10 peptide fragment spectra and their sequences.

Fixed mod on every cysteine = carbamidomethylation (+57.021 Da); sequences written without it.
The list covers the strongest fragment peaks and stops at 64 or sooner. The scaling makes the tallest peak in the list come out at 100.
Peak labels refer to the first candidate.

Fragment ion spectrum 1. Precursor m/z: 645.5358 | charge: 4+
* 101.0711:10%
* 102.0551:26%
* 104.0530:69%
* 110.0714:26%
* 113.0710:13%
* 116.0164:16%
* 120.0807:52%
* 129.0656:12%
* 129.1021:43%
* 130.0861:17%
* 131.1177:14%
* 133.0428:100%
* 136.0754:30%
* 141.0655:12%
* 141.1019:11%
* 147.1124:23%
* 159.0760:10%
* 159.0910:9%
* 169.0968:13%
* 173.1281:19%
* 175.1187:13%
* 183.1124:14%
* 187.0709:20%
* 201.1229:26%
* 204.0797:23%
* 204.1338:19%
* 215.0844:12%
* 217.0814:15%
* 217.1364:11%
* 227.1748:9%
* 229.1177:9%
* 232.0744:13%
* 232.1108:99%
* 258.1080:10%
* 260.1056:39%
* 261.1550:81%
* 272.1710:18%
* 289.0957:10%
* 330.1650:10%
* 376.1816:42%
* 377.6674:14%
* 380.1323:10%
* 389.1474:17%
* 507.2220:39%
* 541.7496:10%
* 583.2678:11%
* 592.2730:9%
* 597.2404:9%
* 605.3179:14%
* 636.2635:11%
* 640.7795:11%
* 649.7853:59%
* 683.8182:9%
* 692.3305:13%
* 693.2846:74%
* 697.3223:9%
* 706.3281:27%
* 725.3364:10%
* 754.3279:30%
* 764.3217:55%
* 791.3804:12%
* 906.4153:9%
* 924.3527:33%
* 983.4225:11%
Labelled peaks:
147.1124 → y1+
204.1338 → y2+
261.1550 → y3+
376.1816 → y4+
507.2220 → y5+
636.2635 → y6+
693.2846 → y7+
764.3217 → y8+
924.3527 → y9+
260.1056 → b2+
389.1474 → b3+
597.2404 → b5+
725.3364 → b6+
983.4225 → b8+
541.7496 → b9++
592.2730 → b10++
649.7853 → b11++
706.3281 → b12++
129.1021 → y1-H2O+
130.0861 → y1-NH3+
583.2678 → b10-H2O++
640.7795 → b11-H2O++
697.3223 → b12-H2O++
133.0428 → a1+
232.1108 → a2+
101.0711 → int AG-CO
129.0656 → int AG
159.0760 → int GE-CO
173.1281 → int VT-CO
183.1124 → int VT-H2O
187.0709 → int GE
201.1229 → int VT
204.0797 → int CA-CO
217.0814 → int TD
229.1177 → int VE
232.0744 → int CA
258.1080 → int AGE
289.0957 → int CAG
330.1650 → int EVT
102.0551 → immonium E
104.0530 → immonium M
110.0714 → immonium H
Call: CVEAHKEEVTDLMLCAGEMDGGK, 99%
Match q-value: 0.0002

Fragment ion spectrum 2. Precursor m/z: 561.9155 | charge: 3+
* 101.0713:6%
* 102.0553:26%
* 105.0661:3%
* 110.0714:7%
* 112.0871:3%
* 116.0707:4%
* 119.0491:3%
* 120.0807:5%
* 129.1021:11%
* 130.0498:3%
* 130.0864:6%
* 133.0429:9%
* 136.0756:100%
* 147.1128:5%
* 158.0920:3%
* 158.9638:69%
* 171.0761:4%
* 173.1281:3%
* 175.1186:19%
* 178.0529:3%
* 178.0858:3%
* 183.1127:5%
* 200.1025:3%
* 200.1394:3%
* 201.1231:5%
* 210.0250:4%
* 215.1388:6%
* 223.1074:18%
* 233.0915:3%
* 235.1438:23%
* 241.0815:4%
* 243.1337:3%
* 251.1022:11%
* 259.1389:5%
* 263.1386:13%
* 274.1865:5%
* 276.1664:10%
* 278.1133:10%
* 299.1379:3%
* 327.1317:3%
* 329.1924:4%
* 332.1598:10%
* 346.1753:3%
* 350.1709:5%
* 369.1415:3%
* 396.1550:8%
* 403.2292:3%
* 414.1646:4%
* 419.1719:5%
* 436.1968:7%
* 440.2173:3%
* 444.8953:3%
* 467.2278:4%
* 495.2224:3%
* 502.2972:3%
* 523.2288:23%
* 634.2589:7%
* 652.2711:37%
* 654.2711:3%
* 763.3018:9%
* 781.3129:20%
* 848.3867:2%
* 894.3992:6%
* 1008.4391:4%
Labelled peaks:
175.1186 → y1+
276.1664 → y2+
436.1968 → y3+
523.2288 → y4+
652.2711 → y5+
781.3129 → y6+
894.3992 → y7+
1008.4391 → y8+
263.1386 → b2+
350.1709 → b3+
158.0920 → y1-NH3+
259.1389 → y2-NH3+
419.1719 → y3-NH3+
634.2589 → y5-H2O+
763.3018 → y6-H2O+
332.1598 → b3-H2O+
495.2224 → b4-H2O+
235.1438 → a2+
215.1388 → int LE-CO
223.1074 → int YS-CO
233.0915 → int YS-H2O
243.1337 → int LE
251.1022 → int YS
278.1133 → int YN
299.1379 → int YY-CO
327.1317 → int YY
396.1550 → int YSY-H2O
414.1646 → int YSY
102.0553 → immonium E
112.0871 → immonium R-NH3
133.0429 → immonium C(cam)
136.0756 → immonium Y
Call: VYSYYNLEESCTR, 99%
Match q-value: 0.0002
Protein: Complement C3 (C3, P01026)

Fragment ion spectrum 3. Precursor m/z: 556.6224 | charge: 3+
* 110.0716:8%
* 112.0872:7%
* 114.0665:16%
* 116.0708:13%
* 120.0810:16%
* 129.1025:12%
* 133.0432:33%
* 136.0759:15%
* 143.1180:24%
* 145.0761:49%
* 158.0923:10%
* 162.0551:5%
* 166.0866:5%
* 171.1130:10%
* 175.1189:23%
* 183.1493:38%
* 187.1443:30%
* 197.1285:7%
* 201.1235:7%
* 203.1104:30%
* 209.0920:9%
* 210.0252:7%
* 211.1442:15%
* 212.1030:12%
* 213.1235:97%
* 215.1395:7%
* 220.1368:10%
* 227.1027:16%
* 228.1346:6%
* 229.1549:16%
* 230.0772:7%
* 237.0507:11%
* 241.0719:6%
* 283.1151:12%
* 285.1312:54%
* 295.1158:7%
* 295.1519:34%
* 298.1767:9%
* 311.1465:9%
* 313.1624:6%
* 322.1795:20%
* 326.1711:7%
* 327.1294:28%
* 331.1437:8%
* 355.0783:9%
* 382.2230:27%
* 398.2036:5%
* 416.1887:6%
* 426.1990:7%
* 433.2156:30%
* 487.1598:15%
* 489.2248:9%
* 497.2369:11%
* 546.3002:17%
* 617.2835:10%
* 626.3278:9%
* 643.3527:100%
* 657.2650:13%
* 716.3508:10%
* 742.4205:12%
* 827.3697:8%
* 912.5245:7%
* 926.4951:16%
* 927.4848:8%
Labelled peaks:
175.1189 → y1+
433.2156 → y4+
546.3002 → y5+
643.3527 → y6+
322.1795 → y6++
742.4205 → y7+
912.5245 → y9+
171.1130 → b2+
331.1437 → b3+
657.2650 → b6+
827.3697 → b8+
158.0923 → y1-NH3+
416.1887 → y4-NH3+
626.3278 → y6-NH3+
143.1180 → a2+
298.1767 → int PIS
327.1294 → int PND
426.1990 → int PNDV
487.1598 → int CPND
497.2369 → int PNDVA
112.0872 → immonium R-NH3
133.0432 → immonium C(cam)
Call: GICPNDVAVVPISGNR, 99%
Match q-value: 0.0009
Protein: Prolactin-inducible protein homolog (Pip, A6IF54)

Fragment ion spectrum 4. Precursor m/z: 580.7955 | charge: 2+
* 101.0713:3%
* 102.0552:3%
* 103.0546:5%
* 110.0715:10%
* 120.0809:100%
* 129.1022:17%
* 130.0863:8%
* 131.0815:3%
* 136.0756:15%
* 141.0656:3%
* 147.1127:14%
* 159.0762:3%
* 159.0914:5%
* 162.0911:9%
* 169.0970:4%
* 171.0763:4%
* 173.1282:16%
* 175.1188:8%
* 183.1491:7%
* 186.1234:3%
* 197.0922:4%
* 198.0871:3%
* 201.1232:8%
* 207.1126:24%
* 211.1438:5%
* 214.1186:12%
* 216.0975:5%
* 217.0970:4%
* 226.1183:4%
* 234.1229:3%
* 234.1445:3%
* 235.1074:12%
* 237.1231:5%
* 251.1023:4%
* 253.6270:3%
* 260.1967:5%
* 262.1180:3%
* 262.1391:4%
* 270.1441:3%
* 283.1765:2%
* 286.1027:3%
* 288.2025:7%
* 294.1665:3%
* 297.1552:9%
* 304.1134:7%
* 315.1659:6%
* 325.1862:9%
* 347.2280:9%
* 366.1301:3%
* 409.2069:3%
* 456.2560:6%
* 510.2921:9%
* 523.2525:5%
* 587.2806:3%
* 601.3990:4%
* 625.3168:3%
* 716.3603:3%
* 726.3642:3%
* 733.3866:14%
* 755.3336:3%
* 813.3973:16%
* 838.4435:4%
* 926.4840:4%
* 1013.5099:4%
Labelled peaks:
147.1127 → y1+
260.1967 → y2+
347.2280 → y3+
510.2921 → y4+
625.3168 → y5+
726.3642 → y6+
813.3973 → y7+
926.4840 → y8+
1013.5099 → y9+
235.1074 → b2+
129.1022 → y1-H2O+
130.0863 → y1-NH3+
217.0970 → b2-H2O+
207.1126 → a2+
173.1282 → int SI-CO
201.1232 → int SI
251.1023 → int YS
286.1027 → int STD-H2O
304.1134 → int STD
366.1301 → int DYS
120.0809 → immonium F
136.0756 → immonium Y
Call: FSISTDYSLK, 99%
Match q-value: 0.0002
Protein: Serine protease inhibitor A3L (Serpina3l, P05544)

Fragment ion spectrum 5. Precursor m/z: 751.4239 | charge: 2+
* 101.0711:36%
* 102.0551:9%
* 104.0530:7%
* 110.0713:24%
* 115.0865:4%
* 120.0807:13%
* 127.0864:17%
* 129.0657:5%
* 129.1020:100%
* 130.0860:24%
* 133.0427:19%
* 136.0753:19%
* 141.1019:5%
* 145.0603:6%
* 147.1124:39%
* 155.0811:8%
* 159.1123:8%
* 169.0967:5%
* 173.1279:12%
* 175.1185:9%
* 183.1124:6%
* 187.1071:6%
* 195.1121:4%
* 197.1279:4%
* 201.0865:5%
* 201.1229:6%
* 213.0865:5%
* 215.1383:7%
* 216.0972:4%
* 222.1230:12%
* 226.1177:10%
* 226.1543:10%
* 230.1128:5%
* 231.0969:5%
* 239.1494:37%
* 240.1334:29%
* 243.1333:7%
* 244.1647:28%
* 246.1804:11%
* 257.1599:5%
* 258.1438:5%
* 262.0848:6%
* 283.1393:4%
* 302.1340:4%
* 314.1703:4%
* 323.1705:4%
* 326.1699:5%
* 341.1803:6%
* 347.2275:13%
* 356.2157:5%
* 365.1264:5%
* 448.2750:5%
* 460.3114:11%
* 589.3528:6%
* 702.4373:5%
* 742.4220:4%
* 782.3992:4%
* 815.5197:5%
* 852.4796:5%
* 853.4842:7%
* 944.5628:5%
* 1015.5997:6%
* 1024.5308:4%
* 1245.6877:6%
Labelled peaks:
147.1124 → y1+
246.1804 → y2+
347.2275 → y3+
460.3114 → y4+
589.3528 → y5+
702.4373 → y6+
815.5197 → y7+
944.5628 → y8+
1015.5997 → y9+
1245.6877 → y11+
257.1599 → b2+
129.1020 → y1-H2O+
130.0860 → y1-NH3+
239.1494 → b2-H2O+
240.1334 → b2-NH3+
341.1803 → b3-NH3+
782.3992 → b7-H2O+
1024.5308 → b9-H2O+
101.0711 → a1+
742.4220 → parent-H2O++
302.1340 → int TEA
314.1703 → int AEL
356.2157 → int ELL
102.0551 → immonium E
Call: QKTEAELLELTVK, 99%
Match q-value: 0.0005

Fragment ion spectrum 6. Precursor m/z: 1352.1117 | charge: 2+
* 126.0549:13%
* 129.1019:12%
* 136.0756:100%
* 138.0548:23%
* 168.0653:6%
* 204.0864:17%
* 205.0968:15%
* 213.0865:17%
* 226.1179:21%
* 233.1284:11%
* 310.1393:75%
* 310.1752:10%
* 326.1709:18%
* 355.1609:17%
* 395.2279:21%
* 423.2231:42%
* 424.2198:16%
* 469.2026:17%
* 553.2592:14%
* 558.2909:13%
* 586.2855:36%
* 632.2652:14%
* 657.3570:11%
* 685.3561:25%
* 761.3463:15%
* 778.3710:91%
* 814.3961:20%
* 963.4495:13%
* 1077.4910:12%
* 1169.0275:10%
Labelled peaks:
310.1752 → y2+
424.2198 → y3+
553.2592 → y4+
778.3710 → y6+
963.4495 → y8+
1077.4910 → y9+
205.0968 → b2+
129.1019 → y1-H2O+
761.3463 → y6-NH3+
310.1393 → int PPD
326.1709 → int PDI
355.1609 → int PQE
423.2231 → int PPDI
469.2026 → int PQEN
586.2855 → int PPDIY
632.2652 → int PQENY
685.3561 → int PPDIYV
136.0756 → immonium Y
Call: GFYPPDIYVEWQMNGQPQENYK, 90%
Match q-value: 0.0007

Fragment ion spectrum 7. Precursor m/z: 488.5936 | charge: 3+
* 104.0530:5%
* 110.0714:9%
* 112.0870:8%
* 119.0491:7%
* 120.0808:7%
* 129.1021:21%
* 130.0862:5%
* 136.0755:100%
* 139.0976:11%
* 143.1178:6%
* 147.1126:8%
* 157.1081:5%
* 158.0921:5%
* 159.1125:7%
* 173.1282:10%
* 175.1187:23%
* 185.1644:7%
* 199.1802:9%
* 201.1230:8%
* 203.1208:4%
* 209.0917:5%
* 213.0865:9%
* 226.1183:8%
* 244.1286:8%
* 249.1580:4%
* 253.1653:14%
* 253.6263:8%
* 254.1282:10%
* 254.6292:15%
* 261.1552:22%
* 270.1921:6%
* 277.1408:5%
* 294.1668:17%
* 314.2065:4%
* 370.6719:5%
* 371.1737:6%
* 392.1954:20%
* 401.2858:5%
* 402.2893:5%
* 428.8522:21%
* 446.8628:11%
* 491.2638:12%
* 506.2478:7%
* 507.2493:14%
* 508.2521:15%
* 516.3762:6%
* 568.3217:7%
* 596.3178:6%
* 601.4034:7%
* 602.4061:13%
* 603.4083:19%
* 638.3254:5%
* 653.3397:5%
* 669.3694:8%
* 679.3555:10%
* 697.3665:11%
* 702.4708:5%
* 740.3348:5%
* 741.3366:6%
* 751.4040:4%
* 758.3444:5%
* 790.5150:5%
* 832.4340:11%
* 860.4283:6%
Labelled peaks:
147.1126 → y1+
261.1552 → y2+
392.1954 → y3+
491.2638 → y4+
270.1921 → b2+
596.3178 → b4+
697.3665 → b5+
860.4283 → b6+
129.1021 → y1-H2O+
130.0862 → y1-NH3+
244.1286 → y2-NH3+
294.1668 → y5-NH3++
253.1653 → b2-NH3+
679.3555 → b5-H2O+
568.3217 → a4+
669.3694 → a5+
832.4340 → a6+
104.0530 → immonium M
112.0870 → immonium R-NH3
136.0755 → immonium Y
Call: IRYYTYLVMNK, 99%
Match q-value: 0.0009
Protein: Complement C3 (C3, P01026)

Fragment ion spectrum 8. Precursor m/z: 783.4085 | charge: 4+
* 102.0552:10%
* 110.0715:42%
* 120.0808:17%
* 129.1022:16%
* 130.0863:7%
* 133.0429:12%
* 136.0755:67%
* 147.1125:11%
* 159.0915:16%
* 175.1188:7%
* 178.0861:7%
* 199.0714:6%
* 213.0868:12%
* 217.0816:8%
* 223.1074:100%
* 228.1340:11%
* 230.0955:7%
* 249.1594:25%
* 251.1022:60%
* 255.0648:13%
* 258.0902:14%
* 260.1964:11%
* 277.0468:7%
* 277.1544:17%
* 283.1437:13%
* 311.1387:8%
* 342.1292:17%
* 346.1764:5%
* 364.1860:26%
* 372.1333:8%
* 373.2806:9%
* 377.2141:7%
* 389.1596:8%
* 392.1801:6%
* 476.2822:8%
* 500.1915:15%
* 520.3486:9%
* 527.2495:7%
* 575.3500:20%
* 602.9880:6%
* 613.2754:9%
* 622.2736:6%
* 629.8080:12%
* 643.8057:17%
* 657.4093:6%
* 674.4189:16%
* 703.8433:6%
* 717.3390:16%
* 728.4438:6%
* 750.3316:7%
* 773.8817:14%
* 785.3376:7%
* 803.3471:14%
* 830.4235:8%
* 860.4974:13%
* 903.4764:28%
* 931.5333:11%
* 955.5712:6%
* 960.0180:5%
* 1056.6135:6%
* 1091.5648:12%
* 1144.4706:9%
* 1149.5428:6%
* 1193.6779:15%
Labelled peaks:
147.1125 → y1+
260.1964 → y2+
373.2806 → y3+
520.3486 → y4+
657.4093 → y5+
728.4438 → y6+
955.5712 → y8+
1056.6135 → y9+
1193.6779 → y10+
903.4764 → y15++
960.0180 → y16++
251.1022 → b2+
364.1860 → b3+
527.2495 → b4+
129.1022 → y1-H2O+
130.0863 → y1-NH3+
346.1764 → b3-H2O+
223.1074 → a2+
199.0714 → int DT-H2O
217.0816 → int DT
228.1340 → int VQ
230.0955 → int PC-CO
249.1594 → int YI-CO
258.0902 → int PC
277.1544 → int YI
372.1333 → int PCN
392.1801 → int YLD
500.1915 → int PCNQ
613.2754 → int PCNQI
750.3316 → int PCNQIH
102.0552 → immonium E
110.0715 → immonium H
120.0808 → immonium F
133.0429 → immonium C(cam)
136.0755 → immonium Y
Call: SYIYLDTEAGVLPCNQIHTVQAHFILK, 99%
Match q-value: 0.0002

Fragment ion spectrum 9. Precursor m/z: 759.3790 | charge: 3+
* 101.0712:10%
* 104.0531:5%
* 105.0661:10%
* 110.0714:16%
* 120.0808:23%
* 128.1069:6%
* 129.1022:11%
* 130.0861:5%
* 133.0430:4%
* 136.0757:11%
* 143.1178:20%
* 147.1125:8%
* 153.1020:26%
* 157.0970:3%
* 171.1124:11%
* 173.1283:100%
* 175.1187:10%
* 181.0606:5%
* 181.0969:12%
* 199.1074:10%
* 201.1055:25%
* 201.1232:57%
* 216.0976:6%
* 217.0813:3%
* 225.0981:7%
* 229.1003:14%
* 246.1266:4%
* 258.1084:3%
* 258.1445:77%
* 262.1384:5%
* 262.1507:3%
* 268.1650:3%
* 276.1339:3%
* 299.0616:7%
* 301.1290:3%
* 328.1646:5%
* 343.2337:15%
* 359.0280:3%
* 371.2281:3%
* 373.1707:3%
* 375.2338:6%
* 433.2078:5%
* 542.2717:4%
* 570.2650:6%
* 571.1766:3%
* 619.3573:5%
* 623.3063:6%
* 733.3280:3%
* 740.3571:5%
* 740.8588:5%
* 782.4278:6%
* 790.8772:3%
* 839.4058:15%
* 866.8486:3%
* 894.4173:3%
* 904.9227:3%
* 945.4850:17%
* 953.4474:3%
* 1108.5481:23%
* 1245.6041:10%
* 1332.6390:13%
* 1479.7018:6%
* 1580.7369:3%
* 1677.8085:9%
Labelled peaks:
175.1187 → y1+
262.1507 → y2+
375.2338 → y3+
619.3573 → y5+
782.4278 → y6+
945.4850 → y7+
1108.5481 → y8+
1245.6041 → y9+
623.3063 → y9++
1332.6390 → y10+
1479.7018 → y11+
740.3571 → y11++
790.8772 → y12++
1677.8085 → y13+
839.4058 → y13++
904.9227 → y14++
953.4474 → y15++
201.1232 → b2+
258.1445 → b3+
371.2281 → b4+
173.1283 → a2+
343.2337 → a4+
129.1022 → int VG-CO
143.1178 → int GI-CO
157.0970 → int VG
171.1124 → int GI
181.0969 → int PT-H2O
199.1074 → int PT
201.1055 → int PM-CO
225.0981 → int SH
229.1003 → int PM
268.1650 → int GIP
301.1290 → int HY
433.2078 → int PTFS
570.2650 → int PTFSH
733.3280 → int PTFSHY
104.0531 → immonium M
110.0714 → immonium H
120.0808 → immonium F
136.0757 → immonium Y
740.8588 → y11++ M+1
Call: TVGIPMPTFSHYYYMIISR, 99%
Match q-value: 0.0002

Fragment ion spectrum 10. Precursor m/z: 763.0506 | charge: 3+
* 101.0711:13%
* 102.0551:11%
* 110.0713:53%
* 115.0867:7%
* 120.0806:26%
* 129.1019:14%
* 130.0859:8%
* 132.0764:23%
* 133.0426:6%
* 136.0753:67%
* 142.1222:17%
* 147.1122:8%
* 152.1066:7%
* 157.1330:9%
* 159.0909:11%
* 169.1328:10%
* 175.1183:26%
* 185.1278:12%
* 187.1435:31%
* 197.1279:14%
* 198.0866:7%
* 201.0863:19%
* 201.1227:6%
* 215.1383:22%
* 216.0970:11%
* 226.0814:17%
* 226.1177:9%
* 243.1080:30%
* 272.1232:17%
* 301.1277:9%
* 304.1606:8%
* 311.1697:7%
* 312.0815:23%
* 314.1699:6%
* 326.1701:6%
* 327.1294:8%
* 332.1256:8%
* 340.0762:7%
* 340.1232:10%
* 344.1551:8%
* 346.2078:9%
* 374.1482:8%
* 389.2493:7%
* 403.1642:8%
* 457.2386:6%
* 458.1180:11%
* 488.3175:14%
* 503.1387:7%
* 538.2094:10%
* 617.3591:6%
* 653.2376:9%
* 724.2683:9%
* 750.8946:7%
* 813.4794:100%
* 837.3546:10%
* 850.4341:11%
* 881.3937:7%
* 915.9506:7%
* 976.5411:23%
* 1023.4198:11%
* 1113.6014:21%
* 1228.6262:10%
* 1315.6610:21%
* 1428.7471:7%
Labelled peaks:
175.1183 → y1+
389.2493 → y3+
488.3175 → y4+
617.3591 → y5+
813.4794 → y7+
976.5411 → y8+
1113.6014 → y9+
1228.6262 → y10+
1315.6610 → y11+
1428.7471 → y12+
850.4341 → y15++
915.9506 → y16++
215.1383 → b2+
457.2386 → b4+
197.1279 → b2-H2O+
311.1697 → b3-H2O+
187.1435 → a2+
157.1330 → int AI-CO
185.1278 → int AI
198.0866 → int TN-H2O
201.0863 → int AE
201.1227 → int IS
216.0970 → int TN
243.1080 → int NQ
272.1232 → int AEA
301.1277 → int HY
314.1699 → int EAI
326.1701 → int PVE
332.1256 → int MAE
340.1232 → int SDH
344.1551 → int TNQ
374.1482 → int NQM
403.1642 → int MAEA
101.0711 → immonium Q
102.0551 → immonium E
110.0713 → immonium H
136.0753 → immonium Y
Call: LTNQMAEAISDHYPVEVTLR, 99%
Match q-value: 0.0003
Protein: Deoxyribonuclease-1 (Dnase1, P21704)

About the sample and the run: In terms of species, the sample is from Rattus norvegicus. Cleaved with trypsin.